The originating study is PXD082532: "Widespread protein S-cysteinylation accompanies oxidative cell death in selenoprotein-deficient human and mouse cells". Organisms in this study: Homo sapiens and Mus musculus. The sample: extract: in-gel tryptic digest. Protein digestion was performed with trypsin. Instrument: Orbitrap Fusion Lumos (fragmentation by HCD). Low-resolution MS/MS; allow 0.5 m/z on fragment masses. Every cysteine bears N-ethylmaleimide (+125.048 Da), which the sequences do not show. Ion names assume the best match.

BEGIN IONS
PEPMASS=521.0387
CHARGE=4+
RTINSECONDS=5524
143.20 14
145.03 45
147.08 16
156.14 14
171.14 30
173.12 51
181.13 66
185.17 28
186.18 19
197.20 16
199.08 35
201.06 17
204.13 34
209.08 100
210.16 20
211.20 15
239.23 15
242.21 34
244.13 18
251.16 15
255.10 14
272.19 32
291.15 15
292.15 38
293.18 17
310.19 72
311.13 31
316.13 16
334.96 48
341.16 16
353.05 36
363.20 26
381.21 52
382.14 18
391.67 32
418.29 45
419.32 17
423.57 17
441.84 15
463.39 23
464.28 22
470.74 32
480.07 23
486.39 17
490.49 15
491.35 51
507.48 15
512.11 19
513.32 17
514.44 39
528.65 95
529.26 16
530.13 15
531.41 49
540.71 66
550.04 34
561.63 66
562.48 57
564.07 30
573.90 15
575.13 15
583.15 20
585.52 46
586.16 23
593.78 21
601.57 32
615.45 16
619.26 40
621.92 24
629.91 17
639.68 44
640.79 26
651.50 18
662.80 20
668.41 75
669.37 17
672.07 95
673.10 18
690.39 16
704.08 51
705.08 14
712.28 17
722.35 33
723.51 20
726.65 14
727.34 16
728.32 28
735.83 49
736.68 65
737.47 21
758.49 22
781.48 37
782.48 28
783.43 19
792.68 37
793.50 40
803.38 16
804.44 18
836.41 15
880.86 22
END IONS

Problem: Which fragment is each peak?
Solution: y1 +K = 147.08 | y2 +G = 204.13 | y4 +TL = 418.29 | y5 +L = 531.41 | y6 +H = 668.41 | y7 +L = 781.48 | y9(2+) +M[Oxidation]V = 514.44 | y10(2+) +A = 550.04 | y12(2+) +DE = 672.07 | y13(2+) +K = 735.83 | y14(2+) +L = 792.68 | y16(3+) +AV = 585.52 | y17(3+) +T = 619.26 | b11(2+) = 601.57 | a2 = 199.08 | y4 M+1 = 419.32 | y6 M+1 = 669.37

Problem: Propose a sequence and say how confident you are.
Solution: EPTAVLKDEAM[Oxidation]VLHLTLGK
ID confidence: 0.99

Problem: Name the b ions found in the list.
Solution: b11.

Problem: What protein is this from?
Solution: HEAT repeat-containing protein 1 (HEATR1, Q9H583, Homo sapiens), residues 1048 to 1066.

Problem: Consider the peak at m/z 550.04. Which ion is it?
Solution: The peak at m/z 550.04 is the ion y10(2+), which here means the last 10 residues (AMVLHLTLGK), charge 2+.

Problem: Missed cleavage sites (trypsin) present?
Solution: 1 left uncut: after K7.